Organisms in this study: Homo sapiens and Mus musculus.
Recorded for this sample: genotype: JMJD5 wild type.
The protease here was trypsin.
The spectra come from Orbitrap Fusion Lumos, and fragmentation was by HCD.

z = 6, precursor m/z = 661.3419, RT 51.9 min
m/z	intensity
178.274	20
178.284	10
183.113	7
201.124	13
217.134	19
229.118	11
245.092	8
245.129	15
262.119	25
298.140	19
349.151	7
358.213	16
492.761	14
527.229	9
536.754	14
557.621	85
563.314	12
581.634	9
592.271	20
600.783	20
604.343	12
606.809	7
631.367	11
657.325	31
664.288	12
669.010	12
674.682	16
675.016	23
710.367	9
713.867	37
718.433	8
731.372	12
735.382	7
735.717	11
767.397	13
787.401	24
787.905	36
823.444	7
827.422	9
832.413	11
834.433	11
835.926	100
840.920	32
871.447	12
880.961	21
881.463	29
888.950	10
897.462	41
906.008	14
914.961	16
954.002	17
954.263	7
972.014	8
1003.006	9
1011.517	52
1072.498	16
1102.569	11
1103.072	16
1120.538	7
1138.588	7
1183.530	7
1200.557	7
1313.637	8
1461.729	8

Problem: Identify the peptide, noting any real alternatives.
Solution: FNSVIPVRSGHEDLELLDLSAPFLIQGTIHHYGC[+57.0215]K (99%)

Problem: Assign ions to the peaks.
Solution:
internal LS-H2O 183.113
internal LS 201.124
internal PF-CO 217.134
internal DL 229.118
b2-NH3 245.092
internal PF 245.129
b2 262.119
b3 349.151
internal PFL 358.213
y4 527.229
y9²⁺ 536.754
y14³⁺ 557.621
y10-NH3²⁺ 592.271
y10²⁺ 600.783
y11²⁺ 657.325
y5 664.288
b18³⁺ 674.682
b18³⁺+i 675.016
y12²⁺ 713.867
b14-H2O²⁺ 767.397
y13²⁺ 787.401
y13²⁺+i 787.905
y14-NH3²⁺ 827.422
b15-NH3²⁺ 832.413
y14²⁺ 835.926
b15²⁺ 840.920
y15²⁺ 871.447
b16-NH3²⁺ 888.950
b16²⁺ 897.462
y16²⁺ 914.961
b17²⁺ 954.002
b18-NH3²⁺ 1003.006
b18²⁺ 1011.517
y9 1072.498
y29³⁺ 1102.569
b20-NH3²⁺ 1103.072
b21-NH3²⁺ 1138.588
y10-NH3 1183.530
y10 1200.557
y11 1313.637

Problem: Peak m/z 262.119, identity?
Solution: Ion b2 is the peak at m/z 262.119: the first 2 residues (FN), charge 1+.

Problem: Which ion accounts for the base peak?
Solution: The peak at m/z 835.926 is y14²⁺: the last 14 residues (PFLIQGTIHHYGCK), charge 2+.